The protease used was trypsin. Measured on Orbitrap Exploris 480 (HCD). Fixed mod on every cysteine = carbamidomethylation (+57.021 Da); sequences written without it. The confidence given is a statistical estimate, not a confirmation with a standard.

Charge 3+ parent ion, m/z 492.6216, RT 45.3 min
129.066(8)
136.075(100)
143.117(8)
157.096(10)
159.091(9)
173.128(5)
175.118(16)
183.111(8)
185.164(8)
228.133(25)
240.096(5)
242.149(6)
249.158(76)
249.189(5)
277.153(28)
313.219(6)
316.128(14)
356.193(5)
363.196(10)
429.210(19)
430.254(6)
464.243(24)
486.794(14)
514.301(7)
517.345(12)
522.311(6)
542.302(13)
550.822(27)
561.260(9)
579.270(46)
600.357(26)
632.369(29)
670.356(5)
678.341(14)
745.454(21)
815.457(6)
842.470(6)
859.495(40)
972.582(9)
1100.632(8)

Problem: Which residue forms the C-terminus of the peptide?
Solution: R, arginine.

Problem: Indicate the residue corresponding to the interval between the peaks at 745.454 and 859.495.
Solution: The residue matching the gap of 114.041 is asparagine (N), residue mass 114.043.

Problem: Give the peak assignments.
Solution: y1 +R 175.12, y4 +TLK 517.35, y5 +D 632.37, y6 +L 745.45, y7 +N 859.50, y7++ 430.25, y8 +L 972.58, y8++ 486.79, y9++ +A 522.31, y10 +G 1100.63, y10++ 550.82, y11++ +V 600.36, b2 +YL 277.15, y7-NH3 842.47, a2 249.16, GA internal 129.07, VG internal 157.10, LN internal 228.13, GAL internal 242.15, GALN internal 356.19, Imm-Y 136.08

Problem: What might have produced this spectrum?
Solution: YLVGALNLDTLKR (confidence 90%)

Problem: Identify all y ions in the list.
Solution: y1, y4, y5, y6, y7, y8, y9, y10 and y11.